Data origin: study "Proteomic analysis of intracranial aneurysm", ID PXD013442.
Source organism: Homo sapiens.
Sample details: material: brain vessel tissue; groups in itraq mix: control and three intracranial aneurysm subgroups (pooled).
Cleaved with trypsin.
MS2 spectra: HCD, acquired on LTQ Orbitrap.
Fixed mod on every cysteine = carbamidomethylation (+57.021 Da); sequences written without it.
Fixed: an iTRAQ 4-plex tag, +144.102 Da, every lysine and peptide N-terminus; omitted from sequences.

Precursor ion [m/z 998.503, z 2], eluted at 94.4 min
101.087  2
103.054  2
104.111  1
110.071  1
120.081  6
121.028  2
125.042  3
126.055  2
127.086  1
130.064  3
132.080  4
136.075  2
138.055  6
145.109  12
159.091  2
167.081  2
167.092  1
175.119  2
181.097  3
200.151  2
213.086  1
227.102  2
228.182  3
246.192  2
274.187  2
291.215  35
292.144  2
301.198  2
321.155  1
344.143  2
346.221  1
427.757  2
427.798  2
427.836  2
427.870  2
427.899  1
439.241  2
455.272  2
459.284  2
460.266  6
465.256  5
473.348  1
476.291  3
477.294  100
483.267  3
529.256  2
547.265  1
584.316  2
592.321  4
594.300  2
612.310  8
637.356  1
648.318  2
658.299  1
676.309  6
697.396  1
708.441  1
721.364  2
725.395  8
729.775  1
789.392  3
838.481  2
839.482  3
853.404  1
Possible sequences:
- M[Oxidation]GPTELLIEMEDWK, probability 99%
Molecular formula: C83[13C]6H142N18[15N]2O27S2 | Share of listed intensity explained: 69% | Bond coverage: 8 of 13 | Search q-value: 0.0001 | Protein match: Fibrinogen beta chain (FGB, P02675) | Position in protein: 335-348
Assigned peaks: 145.11 = cleaved tag | 159.09 = immonium W | 274.19 = y1-NH3 | 291.22 = y1 | 292.14 = b1 | 459.28 = y2-H2O | 460.27 = y2-NH3 | 477.29 = y2 | 483.27 = b4-CH4SO | 529.26 = b4-H2O | 547.27 = b4 | 592.32 = y3 | 612.31 = b5-CH4SO | 648.32 = a5 | 658.30 = b5-H2O | 676.31 = b5 | 721.36 = y4 | 725.40 = b6-CH4SO | 789.39 = b6 | 838.48 = b7-CH4SO